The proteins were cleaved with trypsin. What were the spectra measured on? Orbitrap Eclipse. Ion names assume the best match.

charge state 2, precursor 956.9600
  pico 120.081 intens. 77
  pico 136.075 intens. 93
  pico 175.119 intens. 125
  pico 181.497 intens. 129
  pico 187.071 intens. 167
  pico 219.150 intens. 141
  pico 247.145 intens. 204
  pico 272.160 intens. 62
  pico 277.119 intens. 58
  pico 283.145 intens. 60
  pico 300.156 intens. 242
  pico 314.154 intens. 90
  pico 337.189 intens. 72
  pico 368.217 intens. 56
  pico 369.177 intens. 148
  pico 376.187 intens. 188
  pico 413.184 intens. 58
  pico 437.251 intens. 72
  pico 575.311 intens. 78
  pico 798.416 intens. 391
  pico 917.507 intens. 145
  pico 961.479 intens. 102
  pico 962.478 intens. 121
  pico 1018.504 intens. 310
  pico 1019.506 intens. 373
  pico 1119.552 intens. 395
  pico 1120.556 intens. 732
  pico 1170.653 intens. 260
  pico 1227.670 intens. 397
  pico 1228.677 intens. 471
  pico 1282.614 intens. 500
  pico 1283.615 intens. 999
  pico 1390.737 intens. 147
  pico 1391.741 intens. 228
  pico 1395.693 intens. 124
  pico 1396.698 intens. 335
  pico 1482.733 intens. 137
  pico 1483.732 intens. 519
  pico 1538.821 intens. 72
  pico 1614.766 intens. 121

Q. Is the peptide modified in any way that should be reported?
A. The answer is no.

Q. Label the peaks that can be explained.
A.
136.075  immonium Y
175.119  y1
187.071  b2
272.160  a3
300.156  b3
413.184  b4-H2O
437.251  y3
798.416  y6
961.479  y7
962.478  y7 iso1
1018.504  y8
1019.506  y8 iso1
1119.552  y9
1282.614  y10
1395.693  y11
1482.733  y12

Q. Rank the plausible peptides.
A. EGIMSLYTGYPTYYVR (prob. 99%)
Further peaks fit a co-eluting peptide: FVEFYGPGVQTLTLADR/2 at m/z 956.99, with b2 247.145, b3 376.187, y8 917.507, y11 1170.653, y12 1227.670, y13 1390.737